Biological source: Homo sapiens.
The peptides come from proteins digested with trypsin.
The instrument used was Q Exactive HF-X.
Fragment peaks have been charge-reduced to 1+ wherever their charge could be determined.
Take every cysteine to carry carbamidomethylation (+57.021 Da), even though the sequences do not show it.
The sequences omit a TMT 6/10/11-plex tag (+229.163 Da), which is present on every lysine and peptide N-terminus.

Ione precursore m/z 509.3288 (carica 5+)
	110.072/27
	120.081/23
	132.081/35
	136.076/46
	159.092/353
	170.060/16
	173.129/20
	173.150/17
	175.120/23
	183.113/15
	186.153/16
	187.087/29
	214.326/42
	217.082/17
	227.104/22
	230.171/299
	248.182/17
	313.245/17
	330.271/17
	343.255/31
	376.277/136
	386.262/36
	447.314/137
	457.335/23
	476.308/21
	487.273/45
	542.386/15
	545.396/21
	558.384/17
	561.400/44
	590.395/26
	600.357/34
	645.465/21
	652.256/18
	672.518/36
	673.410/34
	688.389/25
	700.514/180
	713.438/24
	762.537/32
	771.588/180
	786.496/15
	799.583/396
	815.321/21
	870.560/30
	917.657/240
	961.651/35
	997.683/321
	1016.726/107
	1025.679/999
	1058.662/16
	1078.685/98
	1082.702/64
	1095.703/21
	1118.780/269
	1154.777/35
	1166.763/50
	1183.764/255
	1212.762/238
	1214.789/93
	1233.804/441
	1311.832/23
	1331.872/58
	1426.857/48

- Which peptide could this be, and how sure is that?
  LKVPEWVDTVKLAK 99%

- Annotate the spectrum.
  1025.68 b5, 799.58 b3, 159.09 immonium W, 997.68 a5, 230.17 tag ion, 917.66 y4, 771.59 a3, 700.51 b2, 447.31 y2, 376.28 y1, 1016.73 y5, 1214.79 y7-H2O, 1331.87 y8, 672.52 a2, 673.41 DTVK internal, 343.26 b1, 713.44 b8(2+), 457.34 KV internal, 227.10 PE internal, 217.08 DT internal, 558.38 TVK internal, 542.39 y3-H2O

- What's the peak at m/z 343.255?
  Ion b1 is the peak at m/z 343.255: the first residue (L), charge 1+.

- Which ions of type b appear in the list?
  b1, b2, b3, b5 and b8.

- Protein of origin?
  Small ribosomal subunit protein eS19 (RPS19, P39019), residues 28 to 41.